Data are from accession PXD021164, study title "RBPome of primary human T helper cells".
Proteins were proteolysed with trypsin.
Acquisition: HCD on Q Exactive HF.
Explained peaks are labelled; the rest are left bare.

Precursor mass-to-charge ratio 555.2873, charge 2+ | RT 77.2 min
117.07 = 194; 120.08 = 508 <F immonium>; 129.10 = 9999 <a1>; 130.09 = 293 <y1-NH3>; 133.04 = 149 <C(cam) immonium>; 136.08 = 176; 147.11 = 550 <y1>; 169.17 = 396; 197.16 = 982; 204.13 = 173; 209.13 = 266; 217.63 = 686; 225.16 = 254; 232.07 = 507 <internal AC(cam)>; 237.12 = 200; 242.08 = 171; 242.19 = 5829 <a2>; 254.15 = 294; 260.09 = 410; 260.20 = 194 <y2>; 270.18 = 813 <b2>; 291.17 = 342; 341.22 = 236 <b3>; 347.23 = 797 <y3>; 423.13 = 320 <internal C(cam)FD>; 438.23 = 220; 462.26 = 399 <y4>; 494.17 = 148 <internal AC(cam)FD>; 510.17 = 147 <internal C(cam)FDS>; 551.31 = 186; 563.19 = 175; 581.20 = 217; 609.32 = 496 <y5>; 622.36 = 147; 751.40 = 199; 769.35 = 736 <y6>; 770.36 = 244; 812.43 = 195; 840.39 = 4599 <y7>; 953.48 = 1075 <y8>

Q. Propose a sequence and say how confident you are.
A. (cam)-VIAC(cam)FDSLK, strong

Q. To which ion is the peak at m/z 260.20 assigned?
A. The ion at m/z 260.20 is y2, corresponding to the last 2 residues (LK), charge 1+.

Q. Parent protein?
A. Muscleblind-like protein 1 (MBNL1, Q9NR56), residues 50 to 58 (not unique: other genes encoding it, 1).